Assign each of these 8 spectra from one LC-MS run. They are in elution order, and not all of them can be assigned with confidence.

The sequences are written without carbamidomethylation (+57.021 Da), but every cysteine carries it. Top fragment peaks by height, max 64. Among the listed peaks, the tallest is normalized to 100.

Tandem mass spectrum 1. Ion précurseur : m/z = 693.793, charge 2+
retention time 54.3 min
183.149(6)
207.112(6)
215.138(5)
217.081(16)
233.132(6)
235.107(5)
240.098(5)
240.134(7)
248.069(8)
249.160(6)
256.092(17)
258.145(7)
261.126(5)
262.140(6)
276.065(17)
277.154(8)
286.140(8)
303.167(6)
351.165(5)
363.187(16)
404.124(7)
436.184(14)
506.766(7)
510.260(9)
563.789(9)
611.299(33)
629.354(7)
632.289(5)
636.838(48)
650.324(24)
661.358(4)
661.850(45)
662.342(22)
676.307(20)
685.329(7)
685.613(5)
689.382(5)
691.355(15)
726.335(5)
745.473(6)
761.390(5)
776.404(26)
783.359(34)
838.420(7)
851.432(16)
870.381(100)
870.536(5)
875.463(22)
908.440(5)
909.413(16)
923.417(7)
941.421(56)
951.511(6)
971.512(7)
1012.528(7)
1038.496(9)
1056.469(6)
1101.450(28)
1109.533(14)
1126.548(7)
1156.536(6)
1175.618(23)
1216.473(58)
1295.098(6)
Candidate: GIDCASGDTFTDK
Reliability: secure, 99%
Theoretical neutral mass: 1385.5769 Da
Cleavages seen: 10 of 12
Protein: Elongation factor G, mitochondrial (GFM1, Q96RP9)
Observed mass: 1385.571 Da
Labelled peaks: a3 at 258.145, y2 at 262.140, b3 at 286.140, y3 at 363.187, y4 at 510.260, y5 at 611.299, y6 at 726.335, y7 at 783.359, y8 at 870.381, y9-H2O at 923.417, y9 at 941.421, y10 at 1101.450, y11 at 1216.473

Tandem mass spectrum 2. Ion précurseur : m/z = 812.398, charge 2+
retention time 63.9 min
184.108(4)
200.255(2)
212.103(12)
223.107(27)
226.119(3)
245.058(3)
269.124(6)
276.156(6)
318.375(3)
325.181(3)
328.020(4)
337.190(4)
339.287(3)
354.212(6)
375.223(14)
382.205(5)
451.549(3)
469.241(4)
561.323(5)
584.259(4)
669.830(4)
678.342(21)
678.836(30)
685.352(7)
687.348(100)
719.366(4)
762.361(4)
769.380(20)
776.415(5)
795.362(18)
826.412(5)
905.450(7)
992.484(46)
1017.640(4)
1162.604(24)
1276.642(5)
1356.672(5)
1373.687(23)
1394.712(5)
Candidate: SYPNGLSENTSVVEK
Reliability: secure, 99%
Theoretical neutral mass: 1622.7788 Da
Cleavages seen: 9 of 14
Protein: Protein arginine N-methyltransferase 3 (PRMT3, O60678)
Observed mass: 1622.781 Da
Labelled peaks: int(PN-CO) at 184.108, int(PN) at 212.103, a2 at 223.107, int(PNG) at 269.124, y2 at 276.156, y3 at 375.223, int(PNGL) at 382.205, int(PNGLS) at 469.241, y5 at 561.323, y13-H2O^2+ at 678.342, y13-NH3^2+ at 678.836, y13^2+ at 687.348, y7 at 776.415, y8 at 905.450, y9 at 992.484, y11 at 1162.604, y12 at 1276.642, y13-NH3 at 1356.672, y13 at 1373.687

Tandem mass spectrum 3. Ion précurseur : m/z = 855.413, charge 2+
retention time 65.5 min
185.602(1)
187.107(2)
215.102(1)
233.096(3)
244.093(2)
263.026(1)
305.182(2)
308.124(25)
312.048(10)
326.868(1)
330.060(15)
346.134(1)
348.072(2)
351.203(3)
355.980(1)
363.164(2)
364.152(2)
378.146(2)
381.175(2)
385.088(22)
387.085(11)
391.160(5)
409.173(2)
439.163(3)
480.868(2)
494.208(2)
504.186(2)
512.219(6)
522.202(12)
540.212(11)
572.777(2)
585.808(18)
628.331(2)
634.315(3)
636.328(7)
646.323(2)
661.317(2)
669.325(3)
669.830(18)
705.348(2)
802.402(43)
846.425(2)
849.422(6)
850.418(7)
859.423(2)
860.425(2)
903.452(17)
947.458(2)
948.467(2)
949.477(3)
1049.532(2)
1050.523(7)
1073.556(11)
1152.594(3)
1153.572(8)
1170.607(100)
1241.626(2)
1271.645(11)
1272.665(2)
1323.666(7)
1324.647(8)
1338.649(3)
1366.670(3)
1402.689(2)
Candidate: SGYMTPGLTPANSQASK
Reliability: secure, 99%
Theoretical neutral mass: 1708.8090 Da
Cleavages seen: 9 of 16
Protein: Treacle protein (TCOF1, Q13428)
Observed mass: 1708.811 Da
Labelled peaks: int(MT) at 233.096, y3 at 305.182, b3 at 308.124, b4 at 439.163, a5 at 512.219, b5-H2O at 522.202, b5 at 540.212, y12^2+ at 585.808, y6 at 634.315, y13^2+ at 636.328, y7 at 705.348, y8 at 802.402, y9 at 903.452, y11 at 1073.556, y12-H2O at 1152.594, y12-NH3 at 1153.572, y12 at 1170.607, y13 at 1271.645, y14 at 1402.689

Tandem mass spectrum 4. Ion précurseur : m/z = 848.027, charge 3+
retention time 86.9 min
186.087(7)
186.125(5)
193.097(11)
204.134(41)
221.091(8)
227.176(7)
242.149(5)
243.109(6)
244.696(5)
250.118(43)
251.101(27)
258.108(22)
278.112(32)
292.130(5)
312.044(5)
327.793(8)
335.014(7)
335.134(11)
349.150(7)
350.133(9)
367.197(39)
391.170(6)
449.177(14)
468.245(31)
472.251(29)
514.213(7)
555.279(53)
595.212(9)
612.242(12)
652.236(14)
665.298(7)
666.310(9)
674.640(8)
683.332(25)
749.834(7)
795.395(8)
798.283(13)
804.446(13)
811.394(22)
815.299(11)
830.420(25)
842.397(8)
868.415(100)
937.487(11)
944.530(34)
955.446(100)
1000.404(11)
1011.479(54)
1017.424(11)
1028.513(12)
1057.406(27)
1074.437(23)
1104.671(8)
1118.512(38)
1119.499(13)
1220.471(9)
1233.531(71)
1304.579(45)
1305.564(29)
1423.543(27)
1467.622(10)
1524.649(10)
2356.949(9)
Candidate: NYGNYGYGQGYADYSGQQSTYGK via the M+1 peak
Reliability: probable, 90%
Theoretical neutral mass: 2540.0517 Da
Cleavages seen: 17 of 22
Protein: Heterogeneous nuclear ribonucleoprotein D-like (HNRNPDL, O14979)
Observed mass: 2541.059 Da (M+1 peak)
Labelled peaks: int(GQ) at 186.087, y2-H2O at 186.125, int(YG-CO) at 193.097, y2 at 204.134, int(YG) at 221.091, int(GQG) at 243.109, a2 at 250.118, int(YS) at 251.101, b2 at 278.112, int(GYA) at 292.130, b3 at 335.134, int(YGQ) at 349.150, int(YAD) at 350.133, y3 at 367.197, b4 at 449.177, y4 at 468.245, y5 at 555.279, b5-NH3 at 595.212, b5 at 612.242, b6-NH3 at 652.236, y6-NH3 at 666.310, y6 at 683.332, y7 at 811.394, b7-NH3 at 815.299, y8 at 868.415, y9 at 955.446, b9 at 1017.424, b10-NH3 at 1057.406, b10 at 1074.437, y10 at 1118.512, b11-NH3 at 1220.471, y11 at 1233.531, y12 at 1304.579, b13 at 1423.543, y13 at 1467.622, y14 at 1524.649

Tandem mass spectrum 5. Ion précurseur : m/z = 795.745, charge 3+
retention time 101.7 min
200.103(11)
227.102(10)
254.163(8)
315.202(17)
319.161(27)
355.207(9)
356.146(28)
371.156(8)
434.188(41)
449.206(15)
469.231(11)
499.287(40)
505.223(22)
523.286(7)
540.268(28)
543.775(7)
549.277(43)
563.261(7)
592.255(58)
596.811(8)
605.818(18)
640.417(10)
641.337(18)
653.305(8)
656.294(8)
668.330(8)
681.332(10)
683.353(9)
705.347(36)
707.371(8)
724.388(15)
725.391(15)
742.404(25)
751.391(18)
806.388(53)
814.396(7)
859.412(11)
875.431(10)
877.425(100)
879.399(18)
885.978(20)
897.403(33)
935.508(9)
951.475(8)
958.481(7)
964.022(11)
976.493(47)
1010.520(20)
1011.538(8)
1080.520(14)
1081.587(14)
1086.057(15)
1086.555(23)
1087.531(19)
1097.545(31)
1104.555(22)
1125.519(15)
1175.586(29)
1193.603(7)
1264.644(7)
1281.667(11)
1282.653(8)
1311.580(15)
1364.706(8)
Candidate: TLDEGVGLVHSNIATEHIPSPAK
Reliability: probable, 90%
Theoretical neutral mass: 2384.2336 Da
Cleavages seen: 8 of 22
Protein: Hydroxymethylglutaryl-CoA synthase, cytoplasmic (HMGCS1, Q01581)
Observed mass: 2384.213 Da
Labelled peaks: y3 at 315.202, y5 at 499.287, y14^2+ at 751.391, y17^2+ at 885.978, y18^2+ at 935.508, y19^2+ at 964.022, y21^2+ at 1086.057, y21^2+ isotope at 1086.555, y13 at 1364.706

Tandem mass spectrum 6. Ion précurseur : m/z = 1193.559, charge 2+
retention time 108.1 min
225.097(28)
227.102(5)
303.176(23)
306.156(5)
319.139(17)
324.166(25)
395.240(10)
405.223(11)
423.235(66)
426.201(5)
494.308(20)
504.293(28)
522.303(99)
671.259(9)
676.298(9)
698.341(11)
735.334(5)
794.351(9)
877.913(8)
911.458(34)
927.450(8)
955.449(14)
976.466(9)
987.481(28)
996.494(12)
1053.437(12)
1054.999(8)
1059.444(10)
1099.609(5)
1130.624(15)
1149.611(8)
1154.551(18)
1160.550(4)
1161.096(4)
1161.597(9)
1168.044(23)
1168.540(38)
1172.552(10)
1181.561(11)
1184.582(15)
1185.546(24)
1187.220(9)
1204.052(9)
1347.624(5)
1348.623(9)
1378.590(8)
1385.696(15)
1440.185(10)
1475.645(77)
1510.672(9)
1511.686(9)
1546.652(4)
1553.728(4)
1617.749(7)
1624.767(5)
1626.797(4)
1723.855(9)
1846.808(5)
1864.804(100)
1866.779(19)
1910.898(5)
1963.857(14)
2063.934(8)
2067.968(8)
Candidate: HSVVVPYEPPEVGSDCTTIHY
Reliability: probable, 90%
Theoretical neutral mass: 2385.0947 Da
Cleavages seen: 9 of 20
Protein: Cellular tumor antigen p53 (TP53, P04637)
Observed mass: 2385.103 Da
Labelled peaks: b2 at 225.097, int(EP) at 227.102, b3-H2O at 306.156, y2 at 319.139, b3 at 324.166, a4 at 395.240, b4-H2O at 405.223, b4 at 423.235, a5 at 494.308, b5-H2O at 504.293, b5 at 522.303, y6 at 794.351, b8 at 911.458, y9 at 1053.437, y12 at 1378.590, y13 at 1475.645, y16-H2O at 1846.808, y16 at 1864.804, y17 at 1963.857, b19 at 2067.968

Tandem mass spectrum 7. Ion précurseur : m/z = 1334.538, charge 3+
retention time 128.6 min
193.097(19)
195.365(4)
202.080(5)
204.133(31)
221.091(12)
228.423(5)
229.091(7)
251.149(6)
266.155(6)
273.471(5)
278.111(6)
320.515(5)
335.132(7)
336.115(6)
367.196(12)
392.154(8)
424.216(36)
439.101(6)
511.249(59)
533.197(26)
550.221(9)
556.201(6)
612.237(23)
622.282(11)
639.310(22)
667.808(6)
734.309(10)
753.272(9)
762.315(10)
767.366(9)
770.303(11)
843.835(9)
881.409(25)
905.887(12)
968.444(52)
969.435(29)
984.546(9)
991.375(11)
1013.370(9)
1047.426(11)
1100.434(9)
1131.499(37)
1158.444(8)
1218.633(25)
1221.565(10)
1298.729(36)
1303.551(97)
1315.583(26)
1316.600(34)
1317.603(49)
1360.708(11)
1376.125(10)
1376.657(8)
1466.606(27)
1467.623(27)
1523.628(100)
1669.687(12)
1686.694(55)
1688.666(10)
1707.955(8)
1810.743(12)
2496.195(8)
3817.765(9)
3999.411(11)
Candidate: GYNSQGYGGYGGYDYTGYNNYYGYGDYSNQQSGYGK via the M+1 peak
Reliability: uncertain, 55%
Not ruled out: GYNSQGYGGYGGYDYTGYN[Deamidated]NYYGYGDYSNQQSGYGK [outside chance, 20%]; GYNSQGYGGYGGYDYTGYNN[Deamidated]YYGYGDYSNQQSGYGK [outside chance, 10%]
Protein: Heterogeneous nuclear ribonucleoprotein D0 (HNRNPD, Q14103)
Observed mass: 4000.592 Da (M+1 peak)
Labelled peaks (first sequence): a2 at 193.097, int(NS) at 202.080, y2 at 204.133, b2 at 221.091, int(NN) at 229.091, int(YN) at 278.111, b3 at 335.132, int(GYD) at 336.115, y3 at 367.196, int(YNN) at 392.154, y4 at 424.216, y5 at 511.249, b5-NH3 at 533.197, b5 at 550.221, y6-NH3 at 622.282, y6 at 639.310, b7-NH3 at 753.272, y14^2+ at 762.315, y7 at 767.366, b7 at 770.303, y8 at 881.409, y9 at 968.444, b10 at 1047.426, y10 at 1131.499, y12 at 1303.551, y13 at 1466.606, y14 at 1523.628, y15-NH3 at 1669.687, y15 at 1686.694, y30-H2O^2+ at 1688.666

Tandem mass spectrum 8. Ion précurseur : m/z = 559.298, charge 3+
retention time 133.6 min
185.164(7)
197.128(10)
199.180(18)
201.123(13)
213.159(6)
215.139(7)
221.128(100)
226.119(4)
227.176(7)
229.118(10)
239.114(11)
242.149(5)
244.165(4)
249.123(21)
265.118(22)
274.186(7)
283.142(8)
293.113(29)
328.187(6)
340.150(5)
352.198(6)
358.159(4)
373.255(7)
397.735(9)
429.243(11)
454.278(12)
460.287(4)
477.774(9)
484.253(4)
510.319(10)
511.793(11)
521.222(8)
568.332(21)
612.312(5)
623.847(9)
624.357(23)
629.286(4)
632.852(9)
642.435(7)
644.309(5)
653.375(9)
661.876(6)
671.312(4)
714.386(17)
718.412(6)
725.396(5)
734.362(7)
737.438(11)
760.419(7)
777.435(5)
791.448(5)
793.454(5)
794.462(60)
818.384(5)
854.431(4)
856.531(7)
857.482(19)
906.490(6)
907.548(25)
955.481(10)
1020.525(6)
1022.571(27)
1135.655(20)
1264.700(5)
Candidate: TFYELDLGLNHVVR
Reliability: secure, 99%
Theoretical neutral mass: 1674.8730 Da
Cleavages seen: 11 of 13
Protein: Splicing factor 3B subunit 3 (SF3B3, Q15393)
Observed mass: 1674.872 Da
Labelled peaks: int(LD-CO) at 201.123, a2 at 221.128, int(LD) at 229.118, b2 at 249.123, int(YE-CO) at 265.118, y2 at 274.186, int(YE) at 293.113, int(ELD-H2O) at 340.150, int(ELD) at 358.159, y3 at 373.255, y7^2+ at 397.735, y8^2+ at 454.278, y4 at 510.319, y9^2+ at 511.793, int(YELD) at 521.222, y10^2+ at 568.332, y11-H2O^2+ at 623.847, y5 at 624.357, y11^2+ at 632.852, y12^2+ at 714.386, y6 at 737.438, y7-NH3 at 777.435, y7 at 794.462, y8 at 907.548, y9 at 1022.571, y10 at 1135.655, y11 at 1264.700

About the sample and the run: The sample comes from Homo sapiens. Experimental condition: material: cell lysate tryptic digest; method: 1D RP UHPLC-MS/MS, 240 min gradient. The method of fragmentation was HCD.